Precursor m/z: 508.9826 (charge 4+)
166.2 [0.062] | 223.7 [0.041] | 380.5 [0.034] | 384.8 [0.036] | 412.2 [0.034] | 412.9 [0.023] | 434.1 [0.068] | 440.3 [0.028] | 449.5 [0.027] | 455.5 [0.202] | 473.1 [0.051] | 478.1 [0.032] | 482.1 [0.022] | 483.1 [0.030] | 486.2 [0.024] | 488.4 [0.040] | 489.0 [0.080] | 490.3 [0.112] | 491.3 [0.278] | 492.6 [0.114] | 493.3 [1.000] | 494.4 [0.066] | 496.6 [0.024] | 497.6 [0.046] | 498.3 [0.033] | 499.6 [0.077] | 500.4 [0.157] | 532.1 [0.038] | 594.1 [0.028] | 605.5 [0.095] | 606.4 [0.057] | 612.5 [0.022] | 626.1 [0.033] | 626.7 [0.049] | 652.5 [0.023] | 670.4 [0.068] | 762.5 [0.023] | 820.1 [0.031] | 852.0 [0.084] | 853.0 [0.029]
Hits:
* RPGETEPDRGDM(+15.99)TEDRR | 0.99
Mods: oxidation on M12; Chemical formula: C78H129N29O33S; Theoretical neutral mass: 2031.9028 Da; Precursor mass error: -0.8 ppm; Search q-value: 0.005; Observed mass: 2031.901 Da; Order not shown by the fragments: R1-E4, T5-E6, P7-D11, M12-D15
Fragment assignments: 440.3 b4 | 455.5 y11+++ | 492.6 y12-H2O+++ or y12-NH3+++ | 605.5 b11++ | 670.4 b6 | 852.0 b15++

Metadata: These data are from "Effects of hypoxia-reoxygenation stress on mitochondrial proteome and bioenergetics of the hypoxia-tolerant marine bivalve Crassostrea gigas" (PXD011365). This sample is of Magallana gigas origin. Recorded for this sample: material: gill mitochondria; extract: phosphoprotein-enriched mitochondrial proteins. Protease: trypsin. Peptide fragmentation: CID. MS2 resolution: low (0.5 m/z tolerance).